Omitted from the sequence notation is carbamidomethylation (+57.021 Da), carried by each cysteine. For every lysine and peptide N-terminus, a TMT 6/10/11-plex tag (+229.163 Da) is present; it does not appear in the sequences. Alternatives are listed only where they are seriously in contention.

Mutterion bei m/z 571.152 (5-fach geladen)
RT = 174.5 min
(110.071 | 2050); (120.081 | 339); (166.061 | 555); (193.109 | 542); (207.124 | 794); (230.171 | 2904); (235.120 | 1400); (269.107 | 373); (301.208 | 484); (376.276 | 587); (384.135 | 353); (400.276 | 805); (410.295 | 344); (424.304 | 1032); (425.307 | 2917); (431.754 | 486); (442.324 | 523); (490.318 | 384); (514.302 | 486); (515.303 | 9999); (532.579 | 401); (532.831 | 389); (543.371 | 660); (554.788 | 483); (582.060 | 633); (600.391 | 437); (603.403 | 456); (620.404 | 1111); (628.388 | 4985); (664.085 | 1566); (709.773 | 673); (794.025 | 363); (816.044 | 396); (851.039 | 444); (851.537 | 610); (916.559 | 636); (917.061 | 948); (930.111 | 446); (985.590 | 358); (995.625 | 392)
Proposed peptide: AVDIPHMDIEALKKLNK
Match confidence: secure
Calculated monoisotopic mass: 2850.7176 Da | Share of listed intensity explained: 73% | Backbone bonds with an ion: 12 of 16 | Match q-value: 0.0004 | Organism: Mus musculus | Precursor neutral mass: 2850.724 Da | Stretches of unproven order: E10-K14
Matched peaks: 110.071 is immonium H, 207.124 is PH-28 internal, 230.171 is intact tag, 235.120 is PH internal, 269.107 is HM internal, 301.208 is b1, 376.276 is y1, 384.135 is HMD internal, 400.276 is b2, 431.754 is b6(2+), 490.318 is y2, 515.303 is b3, 554.788 is b8(2+), 582.060 is y9(3+), 600.391 is a4, 603.403 is y3, 620.404 is y10(3+), 628.388 is b4, 664.085 is y11(3+), 709.773 is y12(3+), 816.044 is y8(2+), 995.625 is y11(2+)

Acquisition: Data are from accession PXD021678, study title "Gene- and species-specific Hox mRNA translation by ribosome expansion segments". Sampled organism(s): Mus musculus. The protease here was trypsin. MS/MS on LTQ Orbitrap Elite, fragmentation by HCD.